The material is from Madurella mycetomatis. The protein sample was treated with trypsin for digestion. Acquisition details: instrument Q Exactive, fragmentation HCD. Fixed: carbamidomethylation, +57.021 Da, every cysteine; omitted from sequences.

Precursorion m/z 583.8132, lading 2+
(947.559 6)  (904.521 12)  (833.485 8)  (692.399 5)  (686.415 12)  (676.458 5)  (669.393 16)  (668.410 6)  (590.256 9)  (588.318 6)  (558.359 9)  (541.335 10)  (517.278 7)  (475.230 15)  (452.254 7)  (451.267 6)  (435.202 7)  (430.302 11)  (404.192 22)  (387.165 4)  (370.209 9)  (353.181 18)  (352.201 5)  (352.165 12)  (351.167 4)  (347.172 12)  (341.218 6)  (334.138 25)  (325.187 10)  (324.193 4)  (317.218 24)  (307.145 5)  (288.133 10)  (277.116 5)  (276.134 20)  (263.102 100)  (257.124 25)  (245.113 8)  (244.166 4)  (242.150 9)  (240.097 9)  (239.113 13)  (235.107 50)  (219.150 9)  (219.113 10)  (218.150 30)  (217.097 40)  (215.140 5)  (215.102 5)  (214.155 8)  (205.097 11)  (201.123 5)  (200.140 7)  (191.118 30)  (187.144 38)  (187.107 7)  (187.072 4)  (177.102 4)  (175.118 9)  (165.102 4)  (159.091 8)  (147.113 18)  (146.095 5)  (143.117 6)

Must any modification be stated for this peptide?
No modifications to list.

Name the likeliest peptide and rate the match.
FDAFQQIVAK
ID confidence: very strong

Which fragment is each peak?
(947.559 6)[n/a]  (904.521 12)[y8+]  (833.485 8)[y7+]  (692.399 5)[n/a]  (686.415 12)[y6+]  (676.458 5)[n/a]  (669.393 16)[y6-NH3+]  (668.410 6)[n/a]  (590.256 9)[n/a]  (588.318 6)[n/a]  (558.359 9)[y5+]  (541.335 10)[y5-NH3+]  (517.278 7)[int. FQQI]  (475.230 15)[int. AFQQ]  (452.254 7)[n/a]  (451.267 6)[n/a]  (435.202 7)[n/a]  (430.302 11)[y4+]  (404.192 22)[int. FQQ]  (387.165 4)[n/a]  (370.209 9)[int. QQI]  (353.181 18)[n/a]  (352.201 5)[n/a]  (352.165 12)[n/a]  (351.167 4)[n/a]  (347.172 12)[int. AFQ]  (341.218 6)[int. QIV]  (334.138 25)[b3+]  (325.187 10)[n/a]  (324.193 4)[n/a]  (317.218 24)[y3+]  (307.145 5)[n/a]  (288.133 10)[n/a]  (277.116 5)[n/a]  (276.134 20)[n/a]  (263.102 100)[b2+]  (257.124 25)[n/a]  (245.113 8)[n/a]  (244.166 4)[n/a]  (242.150 9)[n/a]  (240.097 9)[n/a]  (239.113 13)[n/a]  (235.107 50)[a2+]  (219.150 9)[n/a]  (219.113 10)[n/a]  (218.150 30)[y2+]  (217.097 40)[n/a]  (215.140 5)[n/a]  (215.102 5)[n/a]  (214.155 8)[n/a]  (205.097 11)[n/a]  (201.123 5)[y2-NH3+]  (200.140 7)[y2-H2O+]  (191.118 30)[n/a]  (187.144 38)[n/a]  (187.107 7)[n/a]  (187.072 4)[n/a]  (177.102 4)[n/a]  (175.118 9)[n/a]  (165.102 4)[n/a]  (159.091 8)[n/a]  (147.113 18)[y1+]  (146.095 5)[n/a]  (143.117 6)[n/a]

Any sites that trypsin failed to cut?
Missed sites: 0.

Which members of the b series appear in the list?
b2 and b3.

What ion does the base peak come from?
The peak at m/z 263.102 is assigned to b2+, which represents the first 2 residues (FD), charge 1+.

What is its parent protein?
ADP/ATP translocase (MMYC01_202288, A0A175W8L2), residues 263 to 272.